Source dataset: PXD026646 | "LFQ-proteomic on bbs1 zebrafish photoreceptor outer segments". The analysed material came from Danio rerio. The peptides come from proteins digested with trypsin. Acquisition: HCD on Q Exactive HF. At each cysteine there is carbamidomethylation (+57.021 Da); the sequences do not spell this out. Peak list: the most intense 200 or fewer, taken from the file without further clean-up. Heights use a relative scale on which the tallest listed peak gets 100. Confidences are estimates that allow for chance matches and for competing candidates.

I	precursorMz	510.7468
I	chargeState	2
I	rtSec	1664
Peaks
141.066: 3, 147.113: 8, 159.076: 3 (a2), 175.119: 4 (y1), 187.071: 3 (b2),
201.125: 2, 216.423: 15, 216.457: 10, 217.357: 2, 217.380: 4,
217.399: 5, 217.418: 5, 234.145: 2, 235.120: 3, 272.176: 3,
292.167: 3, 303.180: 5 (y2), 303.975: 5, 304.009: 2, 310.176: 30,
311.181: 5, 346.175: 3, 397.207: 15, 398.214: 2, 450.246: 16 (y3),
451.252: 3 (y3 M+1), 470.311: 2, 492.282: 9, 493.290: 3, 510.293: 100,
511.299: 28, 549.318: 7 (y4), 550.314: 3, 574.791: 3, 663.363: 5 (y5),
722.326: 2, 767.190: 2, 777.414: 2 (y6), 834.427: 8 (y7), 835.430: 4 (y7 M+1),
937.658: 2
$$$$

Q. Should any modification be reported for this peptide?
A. None.

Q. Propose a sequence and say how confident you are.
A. ADGNNVFQR [very high, 99%]